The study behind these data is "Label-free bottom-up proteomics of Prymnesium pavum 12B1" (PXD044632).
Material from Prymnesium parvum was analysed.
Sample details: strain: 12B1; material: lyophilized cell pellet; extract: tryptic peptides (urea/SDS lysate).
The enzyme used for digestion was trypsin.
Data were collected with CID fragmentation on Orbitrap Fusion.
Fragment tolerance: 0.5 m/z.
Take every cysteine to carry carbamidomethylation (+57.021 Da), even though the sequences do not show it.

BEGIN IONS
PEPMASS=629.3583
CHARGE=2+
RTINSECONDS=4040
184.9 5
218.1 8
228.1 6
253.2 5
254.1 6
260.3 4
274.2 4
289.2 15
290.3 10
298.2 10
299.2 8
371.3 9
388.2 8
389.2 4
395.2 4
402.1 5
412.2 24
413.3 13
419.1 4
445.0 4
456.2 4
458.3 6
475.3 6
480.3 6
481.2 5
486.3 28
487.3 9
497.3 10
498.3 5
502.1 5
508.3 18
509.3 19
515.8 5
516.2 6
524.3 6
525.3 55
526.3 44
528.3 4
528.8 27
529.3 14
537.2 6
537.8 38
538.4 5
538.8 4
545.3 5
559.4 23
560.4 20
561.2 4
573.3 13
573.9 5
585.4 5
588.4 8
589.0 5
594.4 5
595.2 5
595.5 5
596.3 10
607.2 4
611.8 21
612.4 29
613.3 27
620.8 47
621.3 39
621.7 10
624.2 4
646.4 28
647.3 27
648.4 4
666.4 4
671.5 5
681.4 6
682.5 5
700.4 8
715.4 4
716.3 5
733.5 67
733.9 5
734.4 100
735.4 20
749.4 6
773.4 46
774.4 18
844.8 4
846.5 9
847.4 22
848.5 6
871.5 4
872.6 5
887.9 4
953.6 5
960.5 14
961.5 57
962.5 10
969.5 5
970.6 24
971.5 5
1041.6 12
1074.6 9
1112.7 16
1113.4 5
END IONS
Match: ALINLSSGNVAAK
Assignment confidence: 99%
Close rivals: nothing close
Molecular formula: C54H96N16O18
Calculated monoisotopic mass: 1256.7089 Da
Cleavages seen: 8 of 12
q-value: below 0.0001
Protein: Uncharacterized protein (AB1Y20_009101, A0AB34K402)
Order not fixed by the main ion series: A1-I3, G8-N9, A12-K13
Interpreted peaks: y2 (218.1), y3 (289.2), b3 (298.2), y4-NH3 (371.3), y4 (388.2), b4-NH3 (395.2), b4 (412.2), b5-NH3 (508.3), b5 (525.3), y6 (559.4), b6-H2O (594.4), b6 (612.4), p-H2O++ (620.8), p-NH3++ (621.3), y7 (646.4), b7-H2O (681.4), y8-H2O (715.4), y8 (733.5), y9 (846.5), y10 (960.5), b10 (969.5)